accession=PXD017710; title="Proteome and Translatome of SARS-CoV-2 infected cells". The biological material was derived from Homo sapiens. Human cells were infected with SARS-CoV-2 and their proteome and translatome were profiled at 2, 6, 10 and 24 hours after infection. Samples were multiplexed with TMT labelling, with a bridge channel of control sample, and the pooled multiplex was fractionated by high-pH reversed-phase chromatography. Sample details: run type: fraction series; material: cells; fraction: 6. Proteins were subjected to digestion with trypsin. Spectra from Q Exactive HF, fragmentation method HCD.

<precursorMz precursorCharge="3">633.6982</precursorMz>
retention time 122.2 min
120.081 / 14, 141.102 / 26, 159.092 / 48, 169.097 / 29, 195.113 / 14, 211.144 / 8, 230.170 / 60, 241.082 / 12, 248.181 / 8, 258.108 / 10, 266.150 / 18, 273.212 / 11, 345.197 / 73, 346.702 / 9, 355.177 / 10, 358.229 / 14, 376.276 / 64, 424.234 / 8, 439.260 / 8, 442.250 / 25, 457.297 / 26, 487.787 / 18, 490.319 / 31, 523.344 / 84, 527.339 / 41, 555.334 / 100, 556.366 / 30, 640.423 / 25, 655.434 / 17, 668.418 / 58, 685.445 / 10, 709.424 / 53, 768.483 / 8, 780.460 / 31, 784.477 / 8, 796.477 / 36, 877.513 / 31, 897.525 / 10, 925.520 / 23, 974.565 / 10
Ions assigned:
b3	555.334
y2	523.344
b1	345.197
y1	376.276
cleaved tag	230.170
b4	668.418
y3	709.424
immonium W	159.092
a3	527.339
b5	796.477
y5	877.513
y4	780.460
internal-PA	169.097
internal-PA-CO	141.102
b2	442.250
a4	640.423
b6	925.520
y6++	487.787
internal-PPA	266.150
internal-PP	195.113
immonium F	120.081
internal-QE	258.108
y6	974.565
internal-PAW	355.177
a6	897.525
y3-NH3++	346.702
internal-PL	211.144
y5++	439.260
a5	768.483
Candidates, best first:
#1 (tmt)-DPLLQEPPAWFK(tmt) - confident
Mods: a TMT 6/10/11-plex tag on the N-terminus and a TMT 6/10/11-plex tag on K12
Theoretical neutral mass: 1898.0708 Da
Precursor error: +1.1 ppm
Bonds covered: 11 of 11
Taxon: Homo sapiens
Neutral mass: 1898.073 Da
Stretches of unproven order: none